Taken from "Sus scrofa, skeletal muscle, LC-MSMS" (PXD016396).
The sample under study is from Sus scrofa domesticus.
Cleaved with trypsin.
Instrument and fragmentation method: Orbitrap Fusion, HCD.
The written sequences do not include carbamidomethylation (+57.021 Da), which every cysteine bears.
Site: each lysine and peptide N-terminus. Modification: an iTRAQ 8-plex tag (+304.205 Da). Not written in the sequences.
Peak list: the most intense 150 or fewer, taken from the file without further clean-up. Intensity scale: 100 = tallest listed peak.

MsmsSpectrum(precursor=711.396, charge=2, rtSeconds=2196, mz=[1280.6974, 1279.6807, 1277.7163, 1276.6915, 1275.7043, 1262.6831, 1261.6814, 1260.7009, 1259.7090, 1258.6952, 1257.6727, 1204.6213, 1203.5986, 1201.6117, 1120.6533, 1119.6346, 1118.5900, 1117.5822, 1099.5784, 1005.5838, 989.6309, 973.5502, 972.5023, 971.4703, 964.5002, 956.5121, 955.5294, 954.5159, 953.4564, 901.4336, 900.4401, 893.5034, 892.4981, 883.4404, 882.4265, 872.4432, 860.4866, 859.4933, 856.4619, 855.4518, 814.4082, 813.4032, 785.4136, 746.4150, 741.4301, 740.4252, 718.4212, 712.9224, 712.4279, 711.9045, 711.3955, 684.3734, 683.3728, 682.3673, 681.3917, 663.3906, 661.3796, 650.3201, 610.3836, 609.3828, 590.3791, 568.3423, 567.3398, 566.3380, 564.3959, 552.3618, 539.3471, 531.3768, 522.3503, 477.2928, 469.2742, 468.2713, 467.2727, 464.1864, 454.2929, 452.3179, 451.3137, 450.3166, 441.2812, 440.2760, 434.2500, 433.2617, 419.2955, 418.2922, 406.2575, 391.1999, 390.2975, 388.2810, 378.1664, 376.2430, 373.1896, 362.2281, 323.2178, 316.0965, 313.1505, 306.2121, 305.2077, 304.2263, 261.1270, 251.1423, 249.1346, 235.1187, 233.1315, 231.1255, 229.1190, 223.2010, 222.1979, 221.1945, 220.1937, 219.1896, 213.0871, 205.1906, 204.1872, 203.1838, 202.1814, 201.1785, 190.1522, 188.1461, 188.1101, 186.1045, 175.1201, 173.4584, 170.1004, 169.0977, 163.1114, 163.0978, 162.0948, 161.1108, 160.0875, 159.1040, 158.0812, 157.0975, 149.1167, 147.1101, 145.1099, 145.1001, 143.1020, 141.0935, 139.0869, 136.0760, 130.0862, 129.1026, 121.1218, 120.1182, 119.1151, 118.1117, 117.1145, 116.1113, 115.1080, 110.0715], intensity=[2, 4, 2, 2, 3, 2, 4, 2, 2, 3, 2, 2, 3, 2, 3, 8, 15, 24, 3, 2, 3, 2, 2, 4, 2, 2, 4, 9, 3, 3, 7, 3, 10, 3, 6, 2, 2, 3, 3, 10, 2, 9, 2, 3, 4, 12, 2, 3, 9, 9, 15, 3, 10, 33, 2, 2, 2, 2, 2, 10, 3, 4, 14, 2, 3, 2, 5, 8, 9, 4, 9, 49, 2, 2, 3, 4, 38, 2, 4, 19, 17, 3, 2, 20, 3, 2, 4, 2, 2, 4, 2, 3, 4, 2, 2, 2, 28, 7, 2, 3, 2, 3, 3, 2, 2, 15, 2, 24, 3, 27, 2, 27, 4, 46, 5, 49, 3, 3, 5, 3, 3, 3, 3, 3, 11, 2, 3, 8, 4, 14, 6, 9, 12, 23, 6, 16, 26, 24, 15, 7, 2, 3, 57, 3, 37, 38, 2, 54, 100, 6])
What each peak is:
115.11,reporter
116.11,reporter
117.11,reporter
118.11,reporter
119.12,reporter
120.12,reporter
121.12,reporter
136.08,immonium Y
305.21,intact tag
306.21,intact tag iso1
440.28,a(1)
441.28,a(1) iso1
451.31,y(1)
452.32,y(1) iso1
468.27,b(1)
469.27,b(1) iso1
522.35,y(2)
539.35,a(2)
567.34,b(2)
568.34,b(2) iso1
609.38,y(3)
610.38,y(3) iso1
682.37,b(3)
683.37,b(3) iso1
684.37,b(3) iso2
711.40,precursor++
740.43,y(4)
741.43,y(4) iso1
785.41,a(4)
813.40,b(4)
814.41,b(4) iso1
855.45,y(5)
856.46,y(5) iso1
872.44,a(5)
882.43,b(5)-H2O
900.44,b(5)
953.46,b(6)-H2O
954.52,y(6)
971.47,b(6)
Call: YVDMSAK
How sure: 99%
Not ruled out: none in contention
Mods: only the fixed ones; Elemental formula: C49[13C]14H104N14[15N]2O18S; Cleavages seen: 6 of 6; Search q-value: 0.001; Measured neutral mass: 1420.777 Da; Residues whose order the peaks leave open: none